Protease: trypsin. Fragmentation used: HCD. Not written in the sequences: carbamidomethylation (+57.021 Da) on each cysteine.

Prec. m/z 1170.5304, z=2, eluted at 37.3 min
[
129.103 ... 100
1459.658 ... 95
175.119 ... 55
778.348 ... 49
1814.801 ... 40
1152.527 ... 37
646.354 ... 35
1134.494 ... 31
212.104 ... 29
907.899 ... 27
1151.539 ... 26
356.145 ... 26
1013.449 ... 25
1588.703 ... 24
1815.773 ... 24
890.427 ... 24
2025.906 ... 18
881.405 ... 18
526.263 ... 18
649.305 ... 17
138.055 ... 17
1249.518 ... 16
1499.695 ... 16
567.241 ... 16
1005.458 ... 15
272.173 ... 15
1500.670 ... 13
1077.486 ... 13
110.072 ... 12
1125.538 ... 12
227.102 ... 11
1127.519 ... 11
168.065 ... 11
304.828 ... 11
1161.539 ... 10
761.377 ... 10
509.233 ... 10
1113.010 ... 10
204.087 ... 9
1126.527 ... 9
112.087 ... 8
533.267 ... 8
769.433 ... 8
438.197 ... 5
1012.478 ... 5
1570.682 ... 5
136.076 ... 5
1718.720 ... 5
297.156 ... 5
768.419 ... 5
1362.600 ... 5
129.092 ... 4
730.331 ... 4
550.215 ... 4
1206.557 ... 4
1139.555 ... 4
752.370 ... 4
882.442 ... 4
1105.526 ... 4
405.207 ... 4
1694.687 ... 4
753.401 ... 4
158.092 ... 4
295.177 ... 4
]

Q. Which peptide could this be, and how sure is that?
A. DAKPNPEEPIDEDEDIQTER
How sure: 99%

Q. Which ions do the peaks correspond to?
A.
y12	1459.658
y1	175.119
y15	1814.801
y5	646.354
y9	1134.494
PN internal	212.104
y15^2	907.899
PEE internal	356.145
y17^2	1013.449
y13	1588.703
y7	890.427
y17	2025.906
b8	881.405
b5	526.263
y10	1249.518
PNPEE internal	567.241
y8	1005.458
y18^2	1077.486
PE internal	227.102
precursor-H2O^2	1161.539
y6	761.377
b5-NH3	509.233
y19^2	1113.010
imm. R-NH3	112.087
y4	533.267
PNPE internal	438.197
y13-H2O	1570.682
b3-H2O	297.156
y11	1362.600
y12^2	730.331
b11	1206.557
b7	752.370
y3	405.207
b15	1694.687
y1-NH3	158.092